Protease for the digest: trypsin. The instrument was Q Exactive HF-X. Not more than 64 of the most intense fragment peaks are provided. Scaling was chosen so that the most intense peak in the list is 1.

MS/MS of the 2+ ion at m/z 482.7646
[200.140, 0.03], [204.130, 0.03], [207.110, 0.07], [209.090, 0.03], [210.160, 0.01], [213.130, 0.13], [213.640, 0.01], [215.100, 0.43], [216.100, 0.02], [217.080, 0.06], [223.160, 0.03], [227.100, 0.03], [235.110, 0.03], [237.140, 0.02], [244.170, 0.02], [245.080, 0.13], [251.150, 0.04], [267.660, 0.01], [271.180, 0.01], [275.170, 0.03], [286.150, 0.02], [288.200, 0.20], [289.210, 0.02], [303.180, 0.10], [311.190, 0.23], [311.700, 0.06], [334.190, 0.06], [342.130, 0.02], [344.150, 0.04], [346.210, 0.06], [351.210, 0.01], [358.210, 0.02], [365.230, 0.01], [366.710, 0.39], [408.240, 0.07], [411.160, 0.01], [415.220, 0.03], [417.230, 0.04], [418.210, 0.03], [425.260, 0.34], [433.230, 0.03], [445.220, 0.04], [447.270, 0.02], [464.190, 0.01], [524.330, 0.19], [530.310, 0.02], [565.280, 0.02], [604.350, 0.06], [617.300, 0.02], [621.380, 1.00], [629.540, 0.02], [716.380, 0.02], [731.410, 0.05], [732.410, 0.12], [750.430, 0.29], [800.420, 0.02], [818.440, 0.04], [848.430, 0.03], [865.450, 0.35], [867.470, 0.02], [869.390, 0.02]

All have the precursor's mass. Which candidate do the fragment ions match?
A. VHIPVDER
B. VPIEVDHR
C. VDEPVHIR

C

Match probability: 99%
Peaks accounted for:
209.090	int. EP-H2O
215.100	b_2
227.100	int. EP
251.150	int. HI
271.180	y_2-NH3
288.200	y_2
311.190	y_5++
342.130	int. DEP
344.150	b_3
366.710	y_6-H2O++
408.240	y_3-NH3
425.260	y_3
433.230	y_7++
447.270	int. PVHI
524.330	y_4
604.350	y_5-NH3
621.380	y_5
732.410	y_6-H2O
750.430	y_6
848.430	y_7-NH3
865.450	y_7